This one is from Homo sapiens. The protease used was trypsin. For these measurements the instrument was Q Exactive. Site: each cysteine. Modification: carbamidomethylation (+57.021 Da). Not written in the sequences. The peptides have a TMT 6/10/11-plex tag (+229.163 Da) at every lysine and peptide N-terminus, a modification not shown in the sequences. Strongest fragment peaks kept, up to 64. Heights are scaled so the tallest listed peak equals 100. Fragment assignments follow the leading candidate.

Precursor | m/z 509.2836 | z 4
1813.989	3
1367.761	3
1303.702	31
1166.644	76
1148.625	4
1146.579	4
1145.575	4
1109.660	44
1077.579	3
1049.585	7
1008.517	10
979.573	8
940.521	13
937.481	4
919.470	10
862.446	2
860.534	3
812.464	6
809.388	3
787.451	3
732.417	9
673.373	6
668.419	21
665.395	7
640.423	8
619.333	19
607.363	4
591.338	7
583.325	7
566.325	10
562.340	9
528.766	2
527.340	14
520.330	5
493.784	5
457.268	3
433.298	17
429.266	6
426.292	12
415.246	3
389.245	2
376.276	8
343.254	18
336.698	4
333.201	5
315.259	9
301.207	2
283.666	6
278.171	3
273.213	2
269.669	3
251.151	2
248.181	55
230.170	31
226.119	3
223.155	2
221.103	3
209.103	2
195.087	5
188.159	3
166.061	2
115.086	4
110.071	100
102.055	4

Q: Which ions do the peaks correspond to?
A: immonium E at 102.055 | immonium H at 110.071 | intact tag at 230.170 | a1 at 273.213 | b3 2+ at 283.666 | b1 at 301.207 | b4 2+ at 333.201 | y4-H2O 2+ at 336.698 | y1 at 376.276 | b2 at 429.266 | y2 at 433.298 | y3 at 562.340 | b3 at 566.325 | b4 at 665.395 | y4-NH3 at 673.373 | y5 at 787.451 | b5 at 812.464 | b6 at 940.521 | a7 at 1049.585 | b7 at 1077.579 | b8 at 1148.625

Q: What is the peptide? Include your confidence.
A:
#1 AQHVFQHAVPQEGK, 0.90